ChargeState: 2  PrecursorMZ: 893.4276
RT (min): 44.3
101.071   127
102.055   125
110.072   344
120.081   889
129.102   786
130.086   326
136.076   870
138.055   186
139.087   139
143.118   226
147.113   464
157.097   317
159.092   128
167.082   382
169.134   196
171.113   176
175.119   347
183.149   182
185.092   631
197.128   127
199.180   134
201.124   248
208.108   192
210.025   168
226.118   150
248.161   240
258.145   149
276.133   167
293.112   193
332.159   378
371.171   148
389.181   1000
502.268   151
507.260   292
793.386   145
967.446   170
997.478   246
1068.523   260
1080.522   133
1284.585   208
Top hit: (ac)-AAFGLSEAGFNTAC(cam)VTK (confidence 99%)
Modified residues: acetylation on the N-terminus and carbamidomethylation on C14
Molecular formula: C78H120N20O26S
Error: +0.2 ppm
From protein: Succinate dehydrogenase [ubiquinone] flavoprotein subunit, mitochondrial (SDHA, P31040)
Precursor neutral mass: 1784.841 Da
Residues the ladder does not order: A1-A2, S6-E7, G9-F10, N11-A13, C14-V15
Peak labels: 147.113 = y_1, 248.161 = y_2, 507.260 = y_4, 793.386 = y_7, 997.478 = y_9, 1068.523 = y_10, 1284.585 = y_12, 185.092 = b_2, 332.159 = b_3, 389.181 = b_4, 502.268 = b_5, 129.102 = y_1-H2O, 130.086 = y_1-NH3, 167.082 = b_2-H2O, 371.171 = b_4-H2O, 157.097 = a_2, 143.118 = int(GL-CO), 171.113 = int(GL), 201.124 = int(LS), 258.145 = int(GLS), 276.133 = int(AFG), 102.055 = E immonium, 120.081 = F immonium

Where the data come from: Sample organism: Homo sapiens. Sample conditions: material: ejaculated spermatozoa. Proteins were cut into peptides with trypsin. Fragment ions were generated by HCD.